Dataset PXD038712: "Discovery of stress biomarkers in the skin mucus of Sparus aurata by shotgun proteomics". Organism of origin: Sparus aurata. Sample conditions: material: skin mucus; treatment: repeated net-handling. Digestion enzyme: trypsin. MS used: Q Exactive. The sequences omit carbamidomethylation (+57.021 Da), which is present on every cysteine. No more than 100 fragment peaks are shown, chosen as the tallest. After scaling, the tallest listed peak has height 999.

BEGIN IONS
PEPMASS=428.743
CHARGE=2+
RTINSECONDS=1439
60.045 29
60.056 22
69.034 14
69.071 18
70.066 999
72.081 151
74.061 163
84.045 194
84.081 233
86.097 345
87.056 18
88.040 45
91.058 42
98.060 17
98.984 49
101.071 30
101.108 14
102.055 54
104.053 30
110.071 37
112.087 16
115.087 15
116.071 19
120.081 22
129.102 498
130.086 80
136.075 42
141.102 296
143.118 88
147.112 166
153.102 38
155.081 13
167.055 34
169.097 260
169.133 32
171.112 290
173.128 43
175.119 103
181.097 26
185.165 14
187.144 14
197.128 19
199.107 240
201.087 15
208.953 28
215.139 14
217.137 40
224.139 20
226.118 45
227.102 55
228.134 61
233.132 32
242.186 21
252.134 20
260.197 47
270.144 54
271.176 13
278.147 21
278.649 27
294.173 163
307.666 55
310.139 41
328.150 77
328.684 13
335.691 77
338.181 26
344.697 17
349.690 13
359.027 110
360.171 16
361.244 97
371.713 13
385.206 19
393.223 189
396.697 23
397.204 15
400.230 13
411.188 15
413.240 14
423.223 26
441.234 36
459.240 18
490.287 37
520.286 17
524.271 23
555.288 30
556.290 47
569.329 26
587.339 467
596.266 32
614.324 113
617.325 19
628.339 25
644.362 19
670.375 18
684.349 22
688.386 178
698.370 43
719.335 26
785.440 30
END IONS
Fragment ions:
- imm P, 70.066
- imm T, 74.061
- imm E-H2O, 84.045
- imm K-NH3, 84.081
- imm L/I, 86.097
- imm K, 101.108
- imm E, 102.055
- y1-H2O, 129.102
- y1-NH3, 130.086
- a2, 141.102
- y1, 147.112
- b2, 169.097
- int PT-CO, 171.112
- int PT-H2O, 181.097
- int TL-CO, 187.144
- int TL-H2O, 197.128
- int PT, 199.107
- int TL, 215.139
- int PE, 227.102
- y2-H2O, 242.186
- b3-H2O, 252.134
- y2, 260.197
- b3, 270.144
- y5(2+), 294.173
- int TPE-H2O, 310.139
- int TPE, 328.150
- y6-H2O(2+), 335.691
- y6(2+), 344.697
- y3, 361.244
- y7(2+), 393.223
- int PETL, 441.234
- y4, 490.287
- y5-H2O, 569.329
- y5, 587.339
- y6-H2O, 670.375
- y6, 688.386
- y7, 785.440
First choice: APTPETLK, firm
Theoretical neutral mass: 855.4702 Da
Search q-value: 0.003
Neutral mass: 855.471 Da